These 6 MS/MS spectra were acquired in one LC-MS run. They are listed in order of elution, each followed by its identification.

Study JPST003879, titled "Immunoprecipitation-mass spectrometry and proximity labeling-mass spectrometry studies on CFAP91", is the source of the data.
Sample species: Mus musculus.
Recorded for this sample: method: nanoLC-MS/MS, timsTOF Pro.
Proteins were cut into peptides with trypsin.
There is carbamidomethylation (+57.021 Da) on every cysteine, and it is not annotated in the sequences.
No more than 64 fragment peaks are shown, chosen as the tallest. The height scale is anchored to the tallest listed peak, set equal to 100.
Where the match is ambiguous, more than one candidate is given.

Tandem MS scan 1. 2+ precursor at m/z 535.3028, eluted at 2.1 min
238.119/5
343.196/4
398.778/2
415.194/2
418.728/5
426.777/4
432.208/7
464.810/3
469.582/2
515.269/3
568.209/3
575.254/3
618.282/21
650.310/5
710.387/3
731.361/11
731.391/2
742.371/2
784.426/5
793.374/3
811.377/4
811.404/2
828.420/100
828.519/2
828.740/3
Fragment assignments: 618.282 [y5]; 731.361 [y6]; 828.420 [y7]; 415.194 [y3-NH3]; 811.404 [y7-NH3]
Best candidate: LKPLGEQER [probable]
Mods: none | Order not fixed by the main ion series: L1-K2, G5-R9

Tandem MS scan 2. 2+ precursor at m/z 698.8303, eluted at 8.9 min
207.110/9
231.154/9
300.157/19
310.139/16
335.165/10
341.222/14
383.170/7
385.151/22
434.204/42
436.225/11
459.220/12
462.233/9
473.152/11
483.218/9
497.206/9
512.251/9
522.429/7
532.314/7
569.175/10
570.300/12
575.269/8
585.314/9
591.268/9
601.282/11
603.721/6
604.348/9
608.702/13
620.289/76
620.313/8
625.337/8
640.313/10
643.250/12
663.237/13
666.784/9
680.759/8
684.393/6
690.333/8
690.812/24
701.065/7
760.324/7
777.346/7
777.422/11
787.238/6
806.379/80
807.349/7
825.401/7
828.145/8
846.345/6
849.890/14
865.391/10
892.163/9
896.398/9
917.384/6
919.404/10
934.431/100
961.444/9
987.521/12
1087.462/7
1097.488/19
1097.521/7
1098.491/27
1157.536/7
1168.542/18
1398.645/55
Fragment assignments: 434.204 [y4]; 620.289 [y6]; 806.379 [y7]; 934.431 [y8]; 1097.488 [y9]; 1168.542 [y10]; 300.157 [b3]; 591.268 [b5]; 777.346 [b6]; 760.324 [b6-NH3]
Best candidate: VEAYQWSVSDGR [secure]
Mods: none | Order not fixed by the main ion series: V1-E2, S7-V8, S9-R12

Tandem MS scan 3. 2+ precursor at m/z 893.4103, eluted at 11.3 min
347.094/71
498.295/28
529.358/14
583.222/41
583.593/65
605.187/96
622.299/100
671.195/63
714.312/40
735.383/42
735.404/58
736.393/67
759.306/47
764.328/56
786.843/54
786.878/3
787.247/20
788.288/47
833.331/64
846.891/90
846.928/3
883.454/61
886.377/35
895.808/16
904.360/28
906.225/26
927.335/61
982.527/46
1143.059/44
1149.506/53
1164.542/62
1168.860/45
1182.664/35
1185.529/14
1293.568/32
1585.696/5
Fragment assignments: 622.299 [y6]; 735.383 [y7]; 605.187 [b5]; 904.360 [b8]; 1164.542 [b10]; 1293.568 [b11]; 886.377 [b8-H2O]
Best candidate: EGCEETVVFIETGTSK [probable]
Mods: only the fixed ones | Order not fixed by the main ion series: E1-E5, T6-V8, T12-K16

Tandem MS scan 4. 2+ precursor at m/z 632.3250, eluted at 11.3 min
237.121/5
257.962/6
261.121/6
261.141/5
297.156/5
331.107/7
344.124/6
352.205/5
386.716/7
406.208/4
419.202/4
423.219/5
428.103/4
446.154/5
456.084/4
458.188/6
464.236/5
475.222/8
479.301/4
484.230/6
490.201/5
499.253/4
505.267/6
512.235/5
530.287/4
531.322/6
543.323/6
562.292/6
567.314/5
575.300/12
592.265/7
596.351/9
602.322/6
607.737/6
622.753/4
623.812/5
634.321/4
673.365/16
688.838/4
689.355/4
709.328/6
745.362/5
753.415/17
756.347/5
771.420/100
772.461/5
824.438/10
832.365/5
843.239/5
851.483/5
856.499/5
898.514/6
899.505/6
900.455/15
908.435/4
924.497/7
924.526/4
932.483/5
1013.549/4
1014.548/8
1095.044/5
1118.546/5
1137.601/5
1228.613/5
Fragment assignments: 575.300 [y5]; 771.420 [y7]; 900.455 [y8]; 1013.549 [y9]; 689.355 [b6]; 753.415 [y7-H2O]; 475.222 [b4-H2O]; 623.812 [precursor-NH3²⁺]; 512.235 [internal PVADE]
Best candidate: YSLEPVADELK [probable]
Mods: none | Order not fixed by the main ion series: Y1-S2, P5-V6, A7-K11

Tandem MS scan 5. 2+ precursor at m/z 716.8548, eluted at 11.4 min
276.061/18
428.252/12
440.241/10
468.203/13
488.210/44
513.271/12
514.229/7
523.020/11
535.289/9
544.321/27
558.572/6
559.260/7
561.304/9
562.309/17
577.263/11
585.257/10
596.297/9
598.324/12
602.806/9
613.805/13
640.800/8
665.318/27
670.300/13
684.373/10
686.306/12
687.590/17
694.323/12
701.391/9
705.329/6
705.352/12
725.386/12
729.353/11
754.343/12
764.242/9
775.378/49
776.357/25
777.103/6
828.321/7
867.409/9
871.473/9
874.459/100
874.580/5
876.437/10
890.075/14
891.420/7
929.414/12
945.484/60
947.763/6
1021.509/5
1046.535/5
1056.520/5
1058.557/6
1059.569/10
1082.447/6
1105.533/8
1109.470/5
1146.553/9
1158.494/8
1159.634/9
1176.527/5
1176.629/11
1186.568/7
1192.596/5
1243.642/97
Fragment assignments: 544.321 [y4]; 775.378 [y6]; 874.459 [y7]; 945.484 [y8]; 1058.557 [y9]; 276.061 [b2]; 488.210 [b4]; 559.260 [b5]; 729.353 [b7]
Best candidate: DCVLAVACQQLR [secure]
Mods: only the fixed ones | Order not fixed by the main ion series: D1-C2, Q9-R12

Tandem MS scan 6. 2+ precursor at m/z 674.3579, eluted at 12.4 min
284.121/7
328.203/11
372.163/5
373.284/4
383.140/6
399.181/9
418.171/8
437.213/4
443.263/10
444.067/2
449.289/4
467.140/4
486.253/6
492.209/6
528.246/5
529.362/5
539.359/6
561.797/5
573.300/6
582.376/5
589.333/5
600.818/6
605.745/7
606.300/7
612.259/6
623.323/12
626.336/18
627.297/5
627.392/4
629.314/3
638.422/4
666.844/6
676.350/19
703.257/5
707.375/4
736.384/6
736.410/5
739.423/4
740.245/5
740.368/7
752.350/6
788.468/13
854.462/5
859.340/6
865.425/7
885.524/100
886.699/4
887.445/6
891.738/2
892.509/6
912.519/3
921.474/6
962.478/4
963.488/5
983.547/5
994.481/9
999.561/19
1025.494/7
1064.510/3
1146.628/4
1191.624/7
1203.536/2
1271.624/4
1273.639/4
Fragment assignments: 373.284 [y3]; 788.468 [y7]; 885.524 [y8]; 443.263 [y8²⁺]; 999.561 [y9]; 1146.628 [y10]; 859.340 [b8-NH3]
Best candidate: SNFNPCVGVLIK [secure]
Mods: only the fixed ones | Order not fixed by the main ion series: S1-N2, C6-V9, L10-K12